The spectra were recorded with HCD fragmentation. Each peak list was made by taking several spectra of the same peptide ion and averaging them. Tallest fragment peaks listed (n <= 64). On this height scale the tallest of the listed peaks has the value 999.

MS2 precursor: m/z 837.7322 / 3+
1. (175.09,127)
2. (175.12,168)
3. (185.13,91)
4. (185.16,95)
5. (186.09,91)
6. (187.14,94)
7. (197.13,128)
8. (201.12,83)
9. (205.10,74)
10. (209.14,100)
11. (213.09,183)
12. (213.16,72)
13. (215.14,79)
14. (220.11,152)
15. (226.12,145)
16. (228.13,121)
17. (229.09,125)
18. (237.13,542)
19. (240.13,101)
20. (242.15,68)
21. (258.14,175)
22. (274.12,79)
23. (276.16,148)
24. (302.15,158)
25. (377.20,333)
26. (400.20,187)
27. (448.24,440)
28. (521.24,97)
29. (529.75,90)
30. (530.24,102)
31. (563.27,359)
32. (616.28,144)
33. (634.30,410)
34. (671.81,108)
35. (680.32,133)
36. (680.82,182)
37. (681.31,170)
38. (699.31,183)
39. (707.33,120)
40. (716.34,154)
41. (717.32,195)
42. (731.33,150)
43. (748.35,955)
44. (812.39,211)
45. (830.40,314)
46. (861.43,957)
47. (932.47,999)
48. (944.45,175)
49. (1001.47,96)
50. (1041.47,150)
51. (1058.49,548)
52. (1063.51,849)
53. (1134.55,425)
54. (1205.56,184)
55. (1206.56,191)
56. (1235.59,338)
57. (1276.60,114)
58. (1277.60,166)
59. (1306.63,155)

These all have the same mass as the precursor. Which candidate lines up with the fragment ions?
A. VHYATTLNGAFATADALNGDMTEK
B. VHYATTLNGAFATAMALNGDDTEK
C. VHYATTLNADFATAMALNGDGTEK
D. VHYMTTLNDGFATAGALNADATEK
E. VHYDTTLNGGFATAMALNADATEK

E
b and y ions with a match: 5 for A, 5 for B, 5 for C, 11 for D and 24 for E.

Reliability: 99%
Assigned peaks:
ion	m/z
int. AL	185.13
int. NA	186.09
int. TL-CO	187.14
int. TL-H2O	197.13
int. GF	205.10
a2	209.14
int. TL	215.14
int. LN	228.13
int. NGG	229.09
b2	237.13
y2-H2O	258.14
int. AMA	274.12
y2	276.16
y3	377.20
b3	400.20
y4	448.24
b10-NH3(2+)	521.24
b10(2+)	529.75
b10(2+) iso1	530.24
y5	563.27
b5	616.28
y6	634.30
b13-H2O(2+)	680.32
b13-NH3(2+)	680.82
b6-H2O	699.31
b14-NH3(2+)	716.34
b6	717.32
y7-NH3	731.33
y7	748.35
b7-H2O	812.39
b7	830.40
y8	861.43
y9	932.47
b8	944.45
b9	1001.47
b10-NH3	1041.47
b10	1058.49
y10	1063.51
y11	1134.55
b11	1205.56
y23(2+)	1206.56
y12	1235.59
b12	1276.60
b12 iso1	1277.60
y13	1306.63